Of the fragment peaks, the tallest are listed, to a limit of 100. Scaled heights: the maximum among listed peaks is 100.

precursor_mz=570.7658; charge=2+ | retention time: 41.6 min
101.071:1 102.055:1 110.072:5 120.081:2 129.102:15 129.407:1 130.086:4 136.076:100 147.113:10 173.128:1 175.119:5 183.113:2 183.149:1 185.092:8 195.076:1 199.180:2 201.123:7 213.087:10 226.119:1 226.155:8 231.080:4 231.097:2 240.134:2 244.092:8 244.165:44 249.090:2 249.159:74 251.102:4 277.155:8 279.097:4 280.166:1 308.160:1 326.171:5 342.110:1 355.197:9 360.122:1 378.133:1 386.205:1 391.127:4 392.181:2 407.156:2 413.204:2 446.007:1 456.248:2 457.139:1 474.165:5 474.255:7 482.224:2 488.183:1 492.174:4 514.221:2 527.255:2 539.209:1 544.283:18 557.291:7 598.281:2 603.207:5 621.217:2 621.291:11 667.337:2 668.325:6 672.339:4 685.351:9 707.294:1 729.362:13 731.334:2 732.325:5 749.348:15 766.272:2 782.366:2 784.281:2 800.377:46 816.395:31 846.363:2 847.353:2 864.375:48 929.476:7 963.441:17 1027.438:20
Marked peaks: 101.071 immonium Q; 102.055 immonium E; 129.102 y1-H2O+; 130.086 y1-NH3+; 136.076 immonium Y; 147.113 y1+; 213.087 internal TE-H2O; 226.155 y2-H2O+; 231.080 internal M(ox)T-H2O; 231.097 internal TE; 244.092 internal DQ; 244.165 y2+; 249.090 internal M(ox)T; 249.159 a2+; 251.102 internal YD-CO; 277.155 b2+; 279.097 internal YD; 355.197 y3-H2O+; 360.122 internal M(ox)TE-H2O; 378.133 internal M(ox)TE; 391.127 internal DQM(ox); 392.181 b3+; 407.156 internal YDQ; 456.248 y4-H2O+; 474.255 y4+; 482.224 y8-CH4SO++; 492.174 internal DQM(ox)T; 514.221 y8++; 557.291 y5-CH4SO+; 621.291 y5+; 685.351 y6-CH4SO+; 731.334 y6-H2O+; 732.325 y6-NH3+; 749.348 y6+; 800.377 y7-CH4SO+; 846.363 y7-H2O+; 847.353 y7-NH3+; 864.375 y7+; 963.441 y8-CH4SO+; 1027.438 y8+
Rank 1: LYDQM(ox)TEPK
Estimated probability: 99%
Modifications: oxidation on M5
Elemental formula: C49H77N11O18S
Error: +0.1 ppm
Bonds covered: 7 of 8
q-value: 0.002

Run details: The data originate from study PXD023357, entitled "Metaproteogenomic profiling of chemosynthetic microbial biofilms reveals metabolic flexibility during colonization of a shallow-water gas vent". Recorded for this sample: organism: microbial mat metagenome (Epsilon- and Gammaproteobacteria); material: filamentous microbial biofilm; setting: shallow-water marine gas vent, about 3 m depth; extract: total protein, Laemmli buffer and urea, in-gel trypsin digest; method: label-free nanoLC-MS/MS, C18, Q Exactive HF, data-dependent acquisition. Protease for the digest: trypsin.